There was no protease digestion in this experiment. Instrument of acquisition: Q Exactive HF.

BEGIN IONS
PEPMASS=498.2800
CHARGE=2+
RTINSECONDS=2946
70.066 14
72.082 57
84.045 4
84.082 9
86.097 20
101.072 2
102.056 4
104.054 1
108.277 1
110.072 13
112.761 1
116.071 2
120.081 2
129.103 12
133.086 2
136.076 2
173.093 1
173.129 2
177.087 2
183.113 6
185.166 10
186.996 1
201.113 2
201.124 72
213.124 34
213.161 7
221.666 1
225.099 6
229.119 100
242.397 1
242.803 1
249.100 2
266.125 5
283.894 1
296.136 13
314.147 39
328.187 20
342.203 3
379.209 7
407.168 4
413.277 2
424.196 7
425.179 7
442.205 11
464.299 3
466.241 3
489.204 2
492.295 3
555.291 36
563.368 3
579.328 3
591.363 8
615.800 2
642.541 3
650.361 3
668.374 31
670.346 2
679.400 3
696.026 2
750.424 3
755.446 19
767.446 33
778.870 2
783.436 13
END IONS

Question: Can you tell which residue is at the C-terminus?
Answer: Alanine (A)

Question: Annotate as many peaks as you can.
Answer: 177.087 = y(2) +SA, 314.147 = y(3) +H, 442.205 = y(4) +Q, 555.291 = y(5) +L, 668.374 = y(6) +I, 767.446 = y(7) +V, 229.119 = b(2) +VE, 328.187 = b(3) +V, 296.136 = y(3)-H2O, 424.196 = y(4)-H2O, 425.179 = y(4)-NH3, 650.361 = y(6)-H2O, 750.424 = y(7)-NH3, 201.124 = a(2), 185.166 = internal-VI-CO, 213.161 = internal-VI, 225.099 = internal-HS, 266.125 = internal-QH, 342.203 = internal-EVI, 379.209 = internal-LQH, 466.241 = internal-LQHS, 492.295 = internal-ILQH, 72.082 = imm. V, 84.045 = imm. E-H2O, 86.097 = imm. L/I, 101.072 = imm. Q, 102.056 = imm. E, 110.072 = imm. H

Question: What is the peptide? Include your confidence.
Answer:
#1 VEVILQHSA [0.99]

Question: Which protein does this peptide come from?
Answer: Laminin subunit beta-1 (LAMB1, P07942), residues 1557 to 1565.

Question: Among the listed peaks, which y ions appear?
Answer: y2, y3, y4, y5, y6 and y7.